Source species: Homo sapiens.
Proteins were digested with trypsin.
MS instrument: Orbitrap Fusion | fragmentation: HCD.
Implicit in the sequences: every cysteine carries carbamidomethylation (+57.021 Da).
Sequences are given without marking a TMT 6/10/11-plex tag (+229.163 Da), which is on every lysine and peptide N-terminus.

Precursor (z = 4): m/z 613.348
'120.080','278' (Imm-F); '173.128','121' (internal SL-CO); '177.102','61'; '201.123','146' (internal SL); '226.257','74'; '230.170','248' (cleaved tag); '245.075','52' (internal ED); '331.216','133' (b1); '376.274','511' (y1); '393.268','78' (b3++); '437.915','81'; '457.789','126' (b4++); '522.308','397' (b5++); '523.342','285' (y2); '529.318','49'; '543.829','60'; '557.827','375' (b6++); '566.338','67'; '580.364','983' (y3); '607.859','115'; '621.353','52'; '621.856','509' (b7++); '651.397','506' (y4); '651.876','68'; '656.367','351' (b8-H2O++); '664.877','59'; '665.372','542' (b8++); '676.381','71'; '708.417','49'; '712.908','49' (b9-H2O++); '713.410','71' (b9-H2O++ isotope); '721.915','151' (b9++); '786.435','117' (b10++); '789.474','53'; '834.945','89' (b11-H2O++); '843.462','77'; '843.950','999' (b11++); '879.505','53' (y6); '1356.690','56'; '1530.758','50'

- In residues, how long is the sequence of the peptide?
  The peptide has 16 residues.

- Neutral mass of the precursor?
  It comes to 2449.363 Da, via (m/z − 1.00728) × 4.

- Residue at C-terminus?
  It is lysine (K).

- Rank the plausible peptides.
  #1 TPKEEAQSLEDLAGFK (99%)

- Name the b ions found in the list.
  b1, b3, b4, b5, b6, b7, b8, b9, b10 and b11.

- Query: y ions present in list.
  y1, y2, y3, y4 and y6.

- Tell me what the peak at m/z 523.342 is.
  m/z 523.342 corresponds to y2, i.e. the last 2 residues (FK), charge 1+.

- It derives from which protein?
  Proliferation marker protein Ki-67 (MKI67, P46013), residues 1091 to 1106.